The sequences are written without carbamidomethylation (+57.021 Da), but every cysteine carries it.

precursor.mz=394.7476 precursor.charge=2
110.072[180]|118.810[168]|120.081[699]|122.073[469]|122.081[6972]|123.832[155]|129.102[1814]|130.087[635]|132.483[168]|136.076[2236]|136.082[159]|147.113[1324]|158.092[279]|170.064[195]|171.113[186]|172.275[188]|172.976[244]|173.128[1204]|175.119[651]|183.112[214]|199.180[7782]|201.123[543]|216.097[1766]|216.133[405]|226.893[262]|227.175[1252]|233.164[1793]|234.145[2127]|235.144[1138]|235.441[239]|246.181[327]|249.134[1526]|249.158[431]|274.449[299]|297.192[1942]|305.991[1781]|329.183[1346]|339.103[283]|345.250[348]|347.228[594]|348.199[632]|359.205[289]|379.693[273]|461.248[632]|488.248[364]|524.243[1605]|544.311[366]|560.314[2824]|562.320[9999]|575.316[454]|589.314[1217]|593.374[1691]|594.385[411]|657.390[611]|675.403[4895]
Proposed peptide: IITNLSK (confidence 0.80); ILTNLSK (confidence 0.15)
Assigned peaks (best match): {"y1": 147.113, "y2": 234.145, "y3": 347.228, "y5": 562.320, "y6": 675.403, "b2": 227.175, "y1-H2O": 129.102, "y1-NH3": 130.087, "y2-H2O": 216.133, "y5-H2O": 544.311, "y6-H2O": 657.390, "a2": 199.180, "int(LS-CO)": 173.128, "int(LS-H2O)": 183.112, "int(LS)": 201.123, "int(TN)": 216.097, "int(ITN)": 329.183}

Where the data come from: Species of origin: Homo sapiens. Acquired with HCD fragmentation.